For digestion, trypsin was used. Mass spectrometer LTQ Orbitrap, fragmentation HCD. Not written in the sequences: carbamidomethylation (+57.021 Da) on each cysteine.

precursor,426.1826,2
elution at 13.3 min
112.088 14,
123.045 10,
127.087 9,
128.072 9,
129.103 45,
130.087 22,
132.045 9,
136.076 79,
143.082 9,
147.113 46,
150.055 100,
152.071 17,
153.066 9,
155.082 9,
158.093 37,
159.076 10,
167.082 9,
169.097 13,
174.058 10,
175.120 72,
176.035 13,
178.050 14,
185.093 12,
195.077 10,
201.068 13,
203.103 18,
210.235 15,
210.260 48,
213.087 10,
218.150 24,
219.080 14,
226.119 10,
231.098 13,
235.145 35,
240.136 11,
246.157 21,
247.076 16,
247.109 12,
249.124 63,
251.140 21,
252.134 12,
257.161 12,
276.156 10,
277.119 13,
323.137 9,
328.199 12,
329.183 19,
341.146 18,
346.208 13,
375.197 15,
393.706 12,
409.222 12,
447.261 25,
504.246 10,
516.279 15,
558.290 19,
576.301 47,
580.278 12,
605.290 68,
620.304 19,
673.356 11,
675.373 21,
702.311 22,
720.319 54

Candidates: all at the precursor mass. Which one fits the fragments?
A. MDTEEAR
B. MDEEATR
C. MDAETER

Chosen: A (MDTEEAR).

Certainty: 0.99
What each peak is:
* 112.09 = immonium R-NH3
* 158.09 = y1-NH3
* 175.12 = y1
* 219.08 = a2
* 246.16 = y2
* 247.08 = b2
* 375.20 = y3
* 504.25 = y4
* 605.29 = y5
* 702.31 = y6-H2O
* 720.32 = y6